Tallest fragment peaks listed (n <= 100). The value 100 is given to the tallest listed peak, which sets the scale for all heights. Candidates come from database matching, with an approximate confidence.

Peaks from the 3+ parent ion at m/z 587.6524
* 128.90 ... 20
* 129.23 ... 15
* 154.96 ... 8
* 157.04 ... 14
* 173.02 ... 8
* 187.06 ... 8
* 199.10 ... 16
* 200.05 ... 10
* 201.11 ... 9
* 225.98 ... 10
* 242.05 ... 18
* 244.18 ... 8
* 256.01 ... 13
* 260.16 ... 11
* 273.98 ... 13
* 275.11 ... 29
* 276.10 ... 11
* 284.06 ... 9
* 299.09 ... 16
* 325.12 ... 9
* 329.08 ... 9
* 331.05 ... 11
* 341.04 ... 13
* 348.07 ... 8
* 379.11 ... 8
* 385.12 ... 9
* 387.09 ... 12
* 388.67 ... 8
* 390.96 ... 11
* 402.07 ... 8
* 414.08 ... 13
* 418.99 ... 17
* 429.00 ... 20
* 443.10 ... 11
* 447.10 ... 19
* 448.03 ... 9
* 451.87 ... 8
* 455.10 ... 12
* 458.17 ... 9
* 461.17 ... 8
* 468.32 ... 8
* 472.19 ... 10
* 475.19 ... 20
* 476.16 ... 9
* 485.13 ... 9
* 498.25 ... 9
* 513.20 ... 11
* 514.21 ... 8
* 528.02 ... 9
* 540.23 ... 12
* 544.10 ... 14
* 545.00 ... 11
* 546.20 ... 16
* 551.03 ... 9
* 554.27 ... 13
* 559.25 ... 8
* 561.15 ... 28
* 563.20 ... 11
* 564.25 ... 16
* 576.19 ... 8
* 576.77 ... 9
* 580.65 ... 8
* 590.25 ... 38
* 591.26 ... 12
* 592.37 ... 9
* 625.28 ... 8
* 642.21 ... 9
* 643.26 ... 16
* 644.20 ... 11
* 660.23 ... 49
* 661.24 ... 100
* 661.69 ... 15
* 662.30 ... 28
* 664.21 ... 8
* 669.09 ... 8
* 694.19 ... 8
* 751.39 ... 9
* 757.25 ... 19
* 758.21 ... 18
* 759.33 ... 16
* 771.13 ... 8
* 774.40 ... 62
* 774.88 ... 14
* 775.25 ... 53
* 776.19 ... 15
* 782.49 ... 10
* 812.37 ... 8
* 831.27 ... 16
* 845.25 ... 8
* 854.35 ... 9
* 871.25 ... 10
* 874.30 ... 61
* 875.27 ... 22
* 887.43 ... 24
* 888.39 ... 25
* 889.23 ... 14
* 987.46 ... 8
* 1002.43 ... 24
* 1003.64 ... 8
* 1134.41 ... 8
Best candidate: VPGYENVDLLADSLKK
Reliability: firm, 99%
Not ruled out: none in contention
Modifications: none
Precursor error: -0.1 ppm
Explained intensity: 34%
Bond coverage: 10 of 15
Organism: Trichodesmium erythraeum
Stretches of unproven order: P2-E5, S13-L14
Identified fragments:
275.11  y(2)
458.17  y(4)-NH3
475.19  y(4)
546.20  b(5)
590.25  y(5)
591.26  y(5) 13C
642.21  b(6)-H2O
643.26  y(6)-H2O or b(6)-NH3
660.23  b(6)
661.24  y(6)
774.40  y(7)
831.27  y(15)++
874.30  b(8)
875.27  b(8) 13C
887.43  y(8)
987.46  b(9)
1002.43  y(9)

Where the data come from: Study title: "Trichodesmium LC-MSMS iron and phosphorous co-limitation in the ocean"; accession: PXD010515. Material from Trichodesmium erythraeum IMS101 was analysed. Experimental condition: strain: IMS101. Digestion protease: trypsin. The mass spectrometer was Orbitrap Fusion. Low-resolution MS/MS; allow 0.5 m/z on fragment masses.